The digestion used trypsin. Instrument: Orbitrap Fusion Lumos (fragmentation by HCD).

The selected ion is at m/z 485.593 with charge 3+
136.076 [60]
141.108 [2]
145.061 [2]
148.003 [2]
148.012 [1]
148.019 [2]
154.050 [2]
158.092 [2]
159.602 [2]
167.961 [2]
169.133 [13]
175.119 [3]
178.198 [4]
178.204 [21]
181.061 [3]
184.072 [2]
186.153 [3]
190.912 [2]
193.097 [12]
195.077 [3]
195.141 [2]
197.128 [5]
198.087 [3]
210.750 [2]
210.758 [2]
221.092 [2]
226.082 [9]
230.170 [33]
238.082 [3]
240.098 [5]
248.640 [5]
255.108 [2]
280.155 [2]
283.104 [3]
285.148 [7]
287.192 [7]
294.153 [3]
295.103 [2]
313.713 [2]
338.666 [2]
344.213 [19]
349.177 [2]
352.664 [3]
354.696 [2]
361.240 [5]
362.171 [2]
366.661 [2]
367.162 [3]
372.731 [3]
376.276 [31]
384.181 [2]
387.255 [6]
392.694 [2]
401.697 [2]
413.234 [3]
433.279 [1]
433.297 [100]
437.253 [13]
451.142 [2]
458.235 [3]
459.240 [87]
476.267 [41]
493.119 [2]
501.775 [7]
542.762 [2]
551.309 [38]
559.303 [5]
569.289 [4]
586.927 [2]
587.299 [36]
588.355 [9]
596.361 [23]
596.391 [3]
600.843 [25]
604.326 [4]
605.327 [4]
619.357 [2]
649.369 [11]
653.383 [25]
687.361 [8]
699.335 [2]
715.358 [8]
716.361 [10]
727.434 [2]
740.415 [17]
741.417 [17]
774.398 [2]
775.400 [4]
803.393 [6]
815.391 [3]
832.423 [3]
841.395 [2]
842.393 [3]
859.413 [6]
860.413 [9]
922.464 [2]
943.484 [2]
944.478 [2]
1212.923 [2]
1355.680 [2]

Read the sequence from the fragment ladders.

From precursor m/z 485.593 and charge 3+, the neutral mass comes to 1453.757 Da.

y ladder, starting at 19.018 for water plus a proton, read from the C-terminus:
y1 376.276: +357.258 = K(+229.16)
y2 433.297: +57.021 = G
y3 596.361: +163.064 = Y
y4 653.383: +57.022 = G
y5 740.415: +87.032 = S
Between the last y ion and the whole peptide (MH+): 714.35 = a stretch of undetermined residues

b fragments, read from the N-terminus, starting with one proton (1.007):
b1 287.192: +286.185 = G with the terminal +229.16
b2 344.213: +57.021 = G
b3 459.240: +115.027 = D
b4 587.299: +128.059 = Q
b5 715.358: +128.059 = Q
b7 859.413: +144.055 = a gap (could be G + S, in either order)
From the last b ion to the whole peptide (MH+ - H2O): 577.34 = a stretch of undetermined residues

matched_peptide = [+229.1629]-GGDQQSGYGK[+229.1629]; calculated_mass = 1453.757 Da.

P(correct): 99%
Peak labels: 136.076 = Y immonium, 145.061 = internal-SG, 193.097 = internal-GY-CO, 221.092 = internal-GY, 230.170 = tag ion, 287.192 = b1, 344.213 = b2, 376.276 = y1, 433.297 = y2, 459.240 = b3, 559.303 = a4, 569.289 = b4-H2O, 587.299 = b4, 596.361 = y3, 653.383 = y4, 687.361 = a5, 715.358 = b5, 740.415 = y5, 841.395 = b7-H2O, 859.413 = b7